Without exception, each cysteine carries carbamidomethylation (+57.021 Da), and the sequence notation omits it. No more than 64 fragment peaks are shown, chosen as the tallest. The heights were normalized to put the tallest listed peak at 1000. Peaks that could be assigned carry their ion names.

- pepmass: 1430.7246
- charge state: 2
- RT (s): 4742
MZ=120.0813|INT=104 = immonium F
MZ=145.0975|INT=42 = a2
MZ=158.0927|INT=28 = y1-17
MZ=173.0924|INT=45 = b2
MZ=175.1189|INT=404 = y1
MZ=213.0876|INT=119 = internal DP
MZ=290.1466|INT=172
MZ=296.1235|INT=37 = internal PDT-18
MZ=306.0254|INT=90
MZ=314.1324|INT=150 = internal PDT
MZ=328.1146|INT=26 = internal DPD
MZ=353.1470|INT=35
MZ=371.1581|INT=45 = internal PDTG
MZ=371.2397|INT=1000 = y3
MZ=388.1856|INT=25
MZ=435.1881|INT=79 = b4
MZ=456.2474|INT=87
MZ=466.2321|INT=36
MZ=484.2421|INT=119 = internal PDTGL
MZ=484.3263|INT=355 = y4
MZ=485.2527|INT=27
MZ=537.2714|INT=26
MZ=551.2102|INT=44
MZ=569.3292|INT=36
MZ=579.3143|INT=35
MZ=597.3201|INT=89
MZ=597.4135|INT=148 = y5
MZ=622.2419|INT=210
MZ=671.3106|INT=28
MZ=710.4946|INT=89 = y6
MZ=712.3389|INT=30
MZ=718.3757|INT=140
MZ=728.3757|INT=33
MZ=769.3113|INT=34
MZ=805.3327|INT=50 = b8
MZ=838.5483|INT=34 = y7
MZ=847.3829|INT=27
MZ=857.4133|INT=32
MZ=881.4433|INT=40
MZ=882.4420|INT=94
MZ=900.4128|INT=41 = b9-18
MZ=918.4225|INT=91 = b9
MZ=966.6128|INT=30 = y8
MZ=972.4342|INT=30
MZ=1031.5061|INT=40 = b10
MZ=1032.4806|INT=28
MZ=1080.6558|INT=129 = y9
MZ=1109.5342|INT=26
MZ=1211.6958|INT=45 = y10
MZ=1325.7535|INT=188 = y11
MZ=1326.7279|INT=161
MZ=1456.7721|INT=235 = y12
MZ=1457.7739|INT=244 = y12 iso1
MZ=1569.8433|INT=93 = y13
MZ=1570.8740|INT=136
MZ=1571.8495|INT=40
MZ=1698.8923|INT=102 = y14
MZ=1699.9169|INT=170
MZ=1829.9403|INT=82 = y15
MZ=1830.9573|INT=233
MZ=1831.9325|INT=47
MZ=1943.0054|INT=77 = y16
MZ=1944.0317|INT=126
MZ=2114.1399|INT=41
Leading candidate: ATFDPDTGLLMEIMNMNQQLLLPVR (very strong)
Mods: none
Theoretical neutral mass: 2859.4333 Da
Precursor error: +0.5 ppm
Protein: Lysosomal alpha-mannosidase (MAN2B1, O00754)
Location: 614-638
Stretches of unproven order: A1-T2, F3-D4, P5-G8, P23-V24

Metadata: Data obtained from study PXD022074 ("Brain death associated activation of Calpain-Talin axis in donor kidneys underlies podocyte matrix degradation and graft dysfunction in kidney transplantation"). Origin (species): Homo sapiens. Sample conditions: run type: fraction series; material: kidney cortex biopsy, pooled; fraction: gel slice 16. Cleaved with trypsin. Note that the instrument was Q Exactive HF.